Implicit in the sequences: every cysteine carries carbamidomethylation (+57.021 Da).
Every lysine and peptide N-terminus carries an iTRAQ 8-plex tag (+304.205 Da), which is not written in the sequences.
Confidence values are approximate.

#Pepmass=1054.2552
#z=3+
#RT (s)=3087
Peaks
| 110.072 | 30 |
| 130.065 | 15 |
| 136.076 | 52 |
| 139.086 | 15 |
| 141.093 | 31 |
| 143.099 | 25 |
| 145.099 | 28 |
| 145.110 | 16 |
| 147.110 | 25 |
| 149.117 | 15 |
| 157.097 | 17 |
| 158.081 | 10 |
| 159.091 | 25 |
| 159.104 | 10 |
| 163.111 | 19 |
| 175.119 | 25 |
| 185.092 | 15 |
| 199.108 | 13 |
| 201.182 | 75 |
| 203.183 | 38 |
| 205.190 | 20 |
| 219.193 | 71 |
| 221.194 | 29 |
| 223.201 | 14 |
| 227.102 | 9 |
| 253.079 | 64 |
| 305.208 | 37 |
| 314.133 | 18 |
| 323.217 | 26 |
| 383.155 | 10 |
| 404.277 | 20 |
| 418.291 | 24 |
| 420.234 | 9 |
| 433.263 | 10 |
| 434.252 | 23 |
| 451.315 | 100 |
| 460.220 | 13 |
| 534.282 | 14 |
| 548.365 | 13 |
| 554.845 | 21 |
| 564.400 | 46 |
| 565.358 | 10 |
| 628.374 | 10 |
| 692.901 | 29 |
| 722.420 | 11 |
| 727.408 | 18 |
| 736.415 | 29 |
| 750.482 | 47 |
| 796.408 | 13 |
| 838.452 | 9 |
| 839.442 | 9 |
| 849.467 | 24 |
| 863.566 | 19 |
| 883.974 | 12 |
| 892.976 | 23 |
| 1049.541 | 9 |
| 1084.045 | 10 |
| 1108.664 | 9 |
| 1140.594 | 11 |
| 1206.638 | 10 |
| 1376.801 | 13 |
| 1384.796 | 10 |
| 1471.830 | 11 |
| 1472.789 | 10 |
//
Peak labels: {"159.091": "W immonium", "314.133": "internal-ESP", "434.252": "b(1)+", "451.315": "y(1)+", "554.845": "b(4)++", "564.400": "y(2)+", "628.374": "b(5)++", "692.901": "b(6)++", "727.408": "b(7)-H2O++", "736.415": "b(7)++", "750.482": "y(3)+", "849.467": "b(9)++", "863.566": "y(4)+", "883.974": "b(10)-H2O++", "892.976": "b(10)++", "1049.541": "b(13)++", "1084.045": "b(14)-H2O++", "1108.664": "b(4)+", "1140.594": "b(15)-H2O++", "1376.801": "y(9)+", "1384.796": "b(6)+", "1471.830": "b(7)+"}
Proposed peptide: EKLEFESPESPSESLLWLK - confident
Molecular formula: C124[13C]21H230N31[15N]3O43
Mass error: -1.1 ppm
Explained intensity: 36%
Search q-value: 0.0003
Observed mass: 3159.744 Da
Order not fixed by the main ion series: K2-E4, P8-E9, P11-E13, S14-L15

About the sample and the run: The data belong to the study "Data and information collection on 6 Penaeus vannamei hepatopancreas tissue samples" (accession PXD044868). Sample source (organism): Penaeus vannamei. Sample details: material: hepatopancreas; treatment: white spot syndrome virus infection; time: 12 h post infection. The protein sample was treated with trypsin for digestion. The spectra were recorded on Q Exactive HF.